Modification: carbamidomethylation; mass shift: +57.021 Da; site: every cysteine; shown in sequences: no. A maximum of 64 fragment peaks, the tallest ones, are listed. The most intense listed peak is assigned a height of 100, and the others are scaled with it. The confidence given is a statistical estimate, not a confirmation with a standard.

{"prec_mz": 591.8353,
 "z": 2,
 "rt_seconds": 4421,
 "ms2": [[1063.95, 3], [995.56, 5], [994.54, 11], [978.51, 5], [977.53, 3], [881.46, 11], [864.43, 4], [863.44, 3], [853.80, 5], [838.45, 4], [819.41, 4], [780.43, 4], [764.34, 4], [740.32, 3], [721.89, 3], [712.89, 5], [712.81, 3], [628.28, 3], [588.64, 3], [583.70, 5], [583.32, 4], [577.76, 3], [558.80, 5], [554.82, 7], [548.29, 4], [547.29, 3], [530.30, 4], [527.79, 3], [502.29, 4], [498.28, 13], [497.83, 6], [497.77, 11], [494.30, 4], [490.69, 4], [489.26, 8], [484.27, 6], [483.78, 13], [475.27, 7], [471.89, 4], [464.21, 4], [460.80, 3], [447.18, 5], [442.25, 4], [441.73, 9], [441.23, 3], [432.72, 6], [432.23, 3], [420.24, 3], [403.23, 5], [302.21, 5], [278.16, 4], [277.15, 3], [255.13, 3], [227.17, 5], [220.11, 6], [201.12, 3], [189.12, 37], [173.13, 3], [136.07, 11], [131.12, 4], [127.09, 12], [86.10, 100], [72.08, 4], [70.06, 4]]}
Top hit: unassigned
Measured neutral mass: 1181.656 Da

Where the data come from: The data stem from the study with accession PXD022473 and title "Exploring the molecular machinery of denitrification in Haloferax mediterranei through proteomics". The sample analysed here came from Haloferax mediterranei ATCC 33500. The sample: strain: R-4 (ATCC 33500); material: membrane fraction (detergent micelles); genotype: wild type; treatment: anaerobic with 50 mM nitrate (denitrifying); time: 6 days anaerobic incubation; medium: 20% salt water with 0.5% yeast extract; extract: Triton X-100 solubilised membrane proteins; method: reversed-phase peptide LC, positive ESI QTOF, Auto MS/MS. Enzyme used for proteolysis: trypsin. Method used for fragmentation: CID.